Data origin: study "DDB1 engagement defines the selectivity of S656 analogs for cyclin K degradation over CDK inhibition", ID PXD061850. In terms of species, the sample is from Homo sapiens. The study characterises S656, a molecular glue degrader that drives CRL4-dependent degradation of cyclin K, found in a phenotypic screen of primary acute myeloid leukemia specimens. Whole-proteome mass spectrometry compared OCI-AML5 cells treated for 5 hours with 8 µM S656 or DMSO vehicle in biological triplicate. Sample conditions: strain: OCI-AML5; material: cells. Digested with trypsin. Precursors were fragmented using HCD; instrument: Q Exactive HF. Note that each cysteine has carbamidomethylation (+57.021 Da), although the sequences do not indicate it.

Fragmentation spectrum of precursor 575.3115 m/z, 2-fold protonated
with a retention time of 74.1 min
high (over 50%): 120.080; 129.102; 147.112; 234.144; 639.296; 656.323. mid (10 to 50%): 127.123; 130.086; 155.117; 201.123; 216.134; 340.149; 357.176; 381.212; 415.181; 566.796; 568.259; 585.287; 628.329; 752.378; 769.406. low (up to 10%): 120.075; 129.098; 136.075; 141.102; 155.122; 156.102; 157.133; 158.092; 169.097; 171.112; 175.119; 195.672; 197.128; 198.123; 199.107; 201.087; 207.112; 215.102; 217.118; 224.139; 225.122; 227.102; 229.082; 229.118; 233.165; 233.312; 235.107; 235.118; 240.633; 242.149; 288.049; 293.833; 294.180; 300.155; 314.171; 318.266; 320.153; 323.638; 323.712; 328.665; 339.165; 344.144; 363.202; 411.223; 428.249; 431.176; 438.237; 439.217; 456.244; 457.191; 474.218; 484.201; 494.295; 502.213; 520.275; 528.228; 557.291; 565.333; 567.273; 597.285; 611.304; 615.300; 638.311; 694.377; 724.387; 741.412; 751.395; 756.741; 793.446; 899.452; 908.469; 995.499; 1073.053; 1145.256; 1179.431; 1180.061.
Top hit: [Delta:H(2)C(2)]-KSDVEAIFSK
Match confidence: 90%
Alternatives: n/a
Mods: an acetaldehyde adduct on the N-terminus
Theoretical neutral mass: 1148.6077 Da
Precursor error: +0.6 ppm
Explained intensity: 87%
Measured neutral mass: 1148.608 Da
Residues whose order the peaks leave open: none
Marked peaks: y1 147.11, y2 234.14, y3 381.21, y4 494.30, y5 565.33, y6 694.38, y7 793.45, y8 908.47, y9 995.50, b1 155.12, b2 242.15, b3 357.18, b4 456.24, b5 585.29, b6 656.32, b6^2+ 328.67, b7 769.41, y1-18 129.10, y1-17 130.09, y2-18 216.13, y2-17 217.12, y3-18 363.20, b2-18 224.14, b2-17 225.12, b3-18 339.17, b3-17 340.15, b4-18 438.24, b4-17 439.22, b5-18 567.27, b5-17 568.26, b6-18 638.31, b6-17 639.30, b6-17^2+ 320.15, b7-18 751.40, b7-17 752.38, b8-17 899.45, a1 127.12, a4 428.25, a5 557.29, a6 628.33, a7 741.41, prec-17^2+ 566.80, int(EA) 201.09, int(VE-28) 201.12, int(FS-28) 207.11, int(DV) 215.10, int(VE) 229.12, int(FS) 235.11, int(VEA) 300.16, int(EAI) 314.17, int(DVE) 344.14, int(DVEA) 415.18, int(SDVE) 431.18, immonium F 120.08